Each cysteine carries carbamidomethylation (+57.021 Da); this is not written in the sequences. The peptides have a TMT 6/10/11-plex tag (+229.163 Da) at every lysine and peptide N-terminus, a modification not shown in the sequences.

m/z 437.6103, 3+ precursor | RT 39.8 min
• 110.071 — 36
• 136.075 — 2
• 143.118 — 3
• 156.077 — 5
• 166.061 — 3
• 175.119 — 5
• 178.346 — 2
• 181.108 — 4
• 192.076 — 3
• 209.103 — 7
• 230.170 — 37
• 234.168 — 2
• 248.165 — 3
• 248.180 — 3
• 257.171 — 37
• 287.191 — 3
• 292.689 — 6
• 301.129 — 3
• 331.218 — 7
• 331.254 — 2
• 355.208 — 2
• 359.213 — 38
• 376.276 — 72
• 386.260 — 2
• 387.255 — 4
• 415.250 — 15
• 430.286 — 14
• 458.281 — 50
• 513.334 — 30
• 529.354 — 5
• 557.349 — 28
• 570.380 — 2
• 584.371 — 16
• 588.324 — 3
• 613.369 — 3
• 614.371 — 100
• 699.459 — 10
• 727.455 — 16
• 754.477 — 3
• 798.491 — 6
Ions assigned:
376.276  y1
513.334  y2
257.171  y2++
584.371  y3
292.689  y3++
754.477  y5
359.213  b1
458.281  b2
557.349  b3
614.371  b4
727.455  b5
798.491  b6
331.218  a1
430.286  a2
529.354  a3
699.459  a5
181.108  int. AH-CO
209.103  int. AH
110.071  imm. H
230.170  whole tag
Possible identities:
1. EVVGIAHK [firm, 99%]
Theoretical neutral mass: 1309.8124 Da; Share of listed intensity explained: 88%; Cleavages seen: 7 of 7; Protein's organism: Homo sapiens; Observed mass: 1309.809 Da

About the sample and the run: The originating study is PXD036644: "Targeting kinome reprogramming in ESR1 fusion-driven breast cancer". Species listed for the study: Homo sapiens and Mus musculus. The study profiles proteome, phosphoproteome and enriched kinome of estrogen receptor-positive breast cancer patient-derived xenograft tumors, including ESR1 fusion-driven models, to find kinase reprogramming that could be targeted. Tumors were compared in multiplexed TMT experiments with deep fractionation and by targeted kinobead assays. Recorded for this sample: material: patient-derived xenograft tumor; clinical group: ER-positive breast cancer; fraction: 04. Proteolysis was carried out with trypsin. Recorded with HCD fragmentation (instrument: LTQ Orbitrap).